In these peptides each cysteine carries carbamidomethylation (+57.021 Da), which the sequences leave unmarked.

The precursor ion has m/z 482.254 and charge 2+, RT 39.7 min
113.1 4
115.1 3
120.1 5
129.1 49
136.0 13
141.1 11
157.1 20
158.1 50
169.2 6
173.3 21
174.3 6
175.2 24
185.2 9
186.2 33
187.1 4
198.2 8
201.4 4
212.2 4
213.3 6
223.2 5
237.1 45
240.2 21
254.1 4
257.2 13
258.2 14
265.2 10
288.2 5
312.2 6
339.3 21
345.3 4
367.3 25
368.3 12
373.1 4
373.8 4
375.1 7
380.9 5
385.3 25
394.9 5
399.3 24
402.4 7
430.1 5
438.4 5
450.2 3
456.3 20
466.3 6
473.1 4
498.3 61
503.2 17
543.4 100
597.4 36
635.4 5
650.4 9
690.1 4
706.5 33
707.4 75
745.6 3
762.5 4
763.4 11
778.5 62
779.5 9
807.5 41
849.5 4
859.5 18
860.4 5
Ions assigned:
707.4  y6
778.5  y7
158.1  a2
186.2  b2
385.3  y3-NH3
175.2  y1
240.2  b3-NH3
157.1  y1-H2O
503.2  y4
257.2  b3
650.4  y5
779.5  y7 13C
402.4  y3
169.2  b2-NH3
288.2  y2
120.1  imm F
849.5  y8
Top hit: NAAGFTNLR
Conf.: 0.99
Modifications: none; Molecular formula: C41H66N14O13; Calculated mass: 962.4934 Da; Share of listed intensity explained: 35%; Backbone bonds with an ion: 8 of 8; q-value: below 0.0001; Taxon: Salmonella phage; Measured neutral mass: 962.493 Da

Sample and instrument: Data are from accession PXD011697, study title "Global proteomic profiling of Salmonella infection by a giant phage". The sample was taken from Salmonella phage SPN3US. The proteins had been digested by trypsin. These spectra were measured on Orbitrap Fusion Lumos. Fragments were measured at unit resolution, so match them within 0.5 m/z.